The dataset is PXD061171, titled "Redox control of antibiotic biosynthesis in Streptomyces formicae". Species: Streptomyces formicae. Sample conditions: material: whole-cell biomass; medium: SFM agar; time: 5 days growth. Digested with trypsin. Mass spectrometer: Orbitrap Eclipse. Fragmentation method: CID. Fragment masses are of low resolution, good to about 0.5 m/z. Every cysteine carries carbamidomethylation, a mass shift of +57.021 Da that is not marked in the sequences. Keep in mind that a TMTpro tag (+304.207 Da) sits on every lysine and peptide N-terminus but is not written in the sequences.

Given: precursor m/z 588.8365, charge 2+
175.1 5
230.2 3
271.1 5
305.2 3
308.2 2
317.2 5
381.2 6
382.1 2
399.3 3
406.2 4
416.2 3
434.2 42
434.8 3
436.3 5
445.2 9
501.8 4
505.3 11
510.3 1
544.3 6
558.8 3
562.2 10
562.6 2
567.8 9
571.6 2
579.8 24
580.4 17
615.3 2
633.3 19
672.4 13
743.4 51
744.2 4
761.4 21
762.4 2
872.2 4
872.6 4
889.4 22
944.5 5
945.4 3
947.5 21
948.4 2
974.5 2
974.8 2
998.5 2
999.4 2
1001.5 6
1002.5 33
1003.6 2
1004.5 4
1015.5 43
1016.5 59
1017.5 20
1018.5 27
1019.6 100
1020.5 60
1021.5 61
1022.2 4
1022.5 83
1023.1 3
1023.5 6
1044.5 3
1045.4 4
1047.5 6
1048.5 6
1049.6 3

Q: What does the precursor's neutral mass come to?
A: 1175.658 Da = 2 × (m/z − 1.00728).

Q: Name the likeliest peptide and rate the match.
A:
  EAGAQQLR [99%]

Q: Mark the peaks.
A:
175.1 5 y1
230.2 3 n/a
271.1 5 y2-NH3
305.2 3 n/a
308.2 2 y5^2+
317.2 5 n/a
381.2 6 n/a
382.1 2 n/a
399.3 3 y3-NH3
406.2 4 a1
416.2 3 y3
434.2 42 b1
434.8 3 n/a
436.3 5 n/a
445.2 9 n/a
501.8 4 n/a
505.3 11 b2
510.3 1 n/a
544.3 6 n/a
558.8 3 n/a
562.2 10 b3
562.6 2 n/a
567.8 9 n/a
571.6 2 n/a
579.8 24 p-H2O^2+
580.4 17 n/a
615.3 2 n/a
633.3 19 b4
672.4 13 y6
743.4 51 y7
744.2 4 y7 isotope
761.4 21 b5
762.4 2 b5 isotope
872.2 4 n/a
872.6 4 n/a
889.4 22 b6
944.5 5 n/a
945.4 3 n/a
947.5 21 n/a
948.4 2 n/a
974.5 2 a7
974.8 2 n/a
998.5 2 n/a
999.4 2 n/a
1001.5 6 n/a
1002.5 33 b7
1003.6 2 b7 isotope
1004.5 4 n/a
1015.5 43 n/a
1016.5 59 n/a
1017.5 20 n/a
1018.5 27 n/a
1019.6 100 n/a
1020.5 60 n/a
1021.5 61 n/a
1022.2 4 n/a
1022.5 83 n/a
1023.1 3 n/a
1023.5 6 n/a
1044.5 3 n/a
1045.4 4 n/a
1047.5 6 n/a
1048.5 6 n/a
1049.6 3 n/a

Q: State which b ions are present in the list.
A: b1, b2, b3, b4, b5, b6 and b7.

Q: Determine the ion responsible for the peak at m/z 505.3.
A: m/z 505.3 is identified as b2, representing the first 2 residues (EA), charge 1+.

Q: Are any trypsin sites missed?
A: There are none.